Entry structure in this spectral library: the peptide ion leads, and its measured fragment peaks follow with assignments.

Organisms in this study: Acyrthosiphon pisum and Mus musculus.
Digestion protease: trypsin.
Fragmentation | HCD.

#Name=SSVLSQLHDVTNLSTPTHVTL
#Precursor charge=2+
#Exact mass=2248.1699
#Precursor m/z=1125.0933
110.071 / 999 [Imm-H]
840.406 / 778
127.125 / 632
126.128 / 488
857.463 / 404
661.342 / 332
654.342 / 255
256.129 / 245 [b3-H2O]
1164.565 / 223
953.491 / 220
967.485 / 212 [b9]
1394.729 / 199 [b13]
134.148 / 197
1066.556 / 182 [b10]
667.378 / 168 [y6]
1004.533 / 157
1534.787 / 156 [y14]
1311.632 / 147
274.140 / 142 [b3]
210.025 / 137
175.119 / 131
435.236 / 127 [int. PTHV]
1081.550 / 125
178.053 / 124
376.252 / 122
237.135 / 118
1281.644 / 110 [b12]
136.076 / 107
788.372 / 102
1564.796 / 102 [b15-H2O]
469.277 / 100 [y4]
336.167 / 94 [int. PTH]
1582.810 / 94 [b15]
131.145 / 91
387.224 / 89 [b4]
725.381 / 87
680.335 / 86
536.283 / 83 [int. PTHVT]
852.461 / 82 [b8]
644.316 / 82
1183.633 / 81 [y11]
209.140 / 79
1167.604 / 78 [b11]
451.320 / 78
1397.731 / 77 [y13]
539.315 / 77
1463.750 / 77 [b14-H2O]
584.305 / 74 [b11++]
308.172 / 73
216.098 / 73
120.081 / 73
366.177 / 72 [int. LHD]
1546.787 / 72
715.400 / 72 [b7]
1481.759 / 71 [b14]
945.487 / 71
1762.897 / 68 [b17-H2O]
1040.442 / 66
212.103 / 66
230.170 / 65
329.182 / 62 [int. LSQ]
950.479 / 61 [b18-H2O++]
959.487 / 61 [b18++]
201.123 / 54
Match confidence: confident